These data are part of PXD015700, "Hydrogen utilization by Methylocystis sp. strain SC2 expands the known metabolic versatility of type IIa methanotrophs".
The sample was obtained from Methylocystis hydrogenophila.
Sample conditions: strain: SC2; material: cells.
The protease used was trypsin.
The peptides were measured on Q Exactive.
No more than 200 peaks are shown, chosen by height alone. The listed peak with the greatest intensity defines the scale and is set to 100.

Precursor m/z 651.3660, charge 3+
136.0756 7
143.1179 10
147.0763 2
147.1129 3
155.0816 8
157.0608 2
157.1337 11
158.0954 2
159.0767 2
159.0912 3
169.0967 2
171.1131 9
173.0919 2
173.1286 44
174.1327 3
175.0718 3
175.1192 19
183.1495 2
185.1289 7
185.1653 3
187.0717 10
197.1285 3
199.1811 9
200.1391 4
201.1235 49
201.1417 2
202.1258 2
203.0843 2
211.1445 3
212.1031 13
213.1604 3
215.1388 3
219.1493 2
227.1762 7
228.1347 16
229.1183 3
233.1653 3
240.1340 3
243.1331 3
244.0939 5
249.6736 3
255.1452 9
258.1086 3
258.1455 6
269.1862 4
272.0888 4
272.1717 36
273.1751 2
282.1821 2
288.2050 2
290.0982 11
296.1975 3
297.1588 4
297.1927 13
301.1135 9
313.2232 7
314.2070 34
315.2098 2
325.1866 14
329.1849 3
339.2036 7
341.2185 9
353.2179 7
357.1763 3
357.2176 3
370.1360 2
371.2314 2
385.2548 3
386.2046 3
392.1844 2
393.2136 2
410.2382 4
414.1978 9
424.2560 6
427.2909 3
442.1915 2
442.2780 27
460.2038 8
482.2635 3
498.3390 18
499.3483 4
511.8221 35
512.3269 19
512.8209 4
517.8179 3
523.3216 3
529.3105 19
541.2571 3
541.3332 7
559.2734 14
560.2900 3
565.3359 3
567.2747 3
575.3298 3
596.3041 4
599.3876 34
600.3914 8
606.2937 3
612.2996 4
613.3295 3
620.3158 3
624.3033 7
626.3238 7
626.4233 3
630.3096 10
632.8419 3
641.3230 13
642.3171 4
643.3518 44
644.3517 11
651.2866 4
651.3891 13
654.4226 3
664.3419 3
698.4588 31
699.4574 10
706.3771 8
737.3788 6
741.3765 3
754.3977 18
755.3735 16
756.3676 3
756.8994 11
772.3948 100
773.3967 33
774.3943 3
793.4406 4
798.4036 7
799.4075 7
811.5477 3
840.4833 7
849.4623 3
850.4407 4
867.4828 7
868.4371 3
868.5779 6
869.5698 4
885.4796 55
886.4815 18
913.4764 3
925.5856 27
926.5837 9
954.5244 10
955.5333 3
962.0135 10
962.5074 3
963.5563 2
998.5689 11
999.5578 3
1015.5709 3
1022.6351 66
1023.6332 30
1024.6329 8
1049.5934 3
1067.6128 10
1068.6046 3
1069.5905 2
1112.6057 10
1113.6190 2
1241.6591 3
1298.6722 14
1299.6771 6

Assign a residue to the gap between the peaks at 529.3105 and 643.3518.
They sit 114.0413 apart, and that matches asparagine (N) (residue mass 114.0429).

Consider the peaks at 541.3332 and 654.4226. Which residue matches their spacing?
The spacing comes out at 113.0894. That corresponds to leucine or isoleucine (L/I), residue mass 113.0841.

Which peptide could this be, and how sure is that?
  SLILGGIGENLIENSGLPR (0.99)

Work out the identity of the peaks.
int. LG-CO	143.1179
y1-NH3+	158.0954
int. GE-CO	159.0767
int. LG	171.1131
a2+	173.1286
a2+ iso1	174.1327
y1+	175.1192
int. LP-CO	183.1495
int. GE	187.0717
int. LI-CO	199.1811
int. NL-CO	200.1391
b2+	201.1235
b2+ iso1	202.1258
int. LP	211.1445
int. IE-CO	215.1388
int. LI	227.1762
int. NL	228.1347
int. SGL-H2O	240.1340
int. IE	243.1331
int. EN	244.0939
y2-NH3+	255.1452
int. SGL	258.1455
y2+	272.1717
y2+ iso1	273.1751
b3-H2O+	296.1975
int. GEN	301.1135
b3+	314.2070
b3+ iso1	315.2098
int. NLI	341.2185
int. ENL	357.1763
y3+	385.2548
int. IGEN	414.1978
b4+	427.2909
y4+	442.2780
b6-H2O+	523.3216
y5+	529.3105
b6+	541.3332
y6-NH3+	626.3238
a7+	626.4233
y12-NH3++	641.3230
y6+	643.3518
y6+ iso1	644.3517
b7+	654.4226
y13++	706.3771
y7-NH3+	755.3735
y7+	772.3948
y7+ iso1	773.3967
y7+ iso2	774.3943
b9+	840.4833
y8+	885.4796
y8+ iso1	886.4815
b10+	954.5244
b10+ iso1	955.5333
y9+	998.5689
b11-H2O+	1049.5934
b11+	1067.6128
y10+	1112.6057
y11+	1241.6591
y12+	1298.6722
y12+ iso1	1299.6771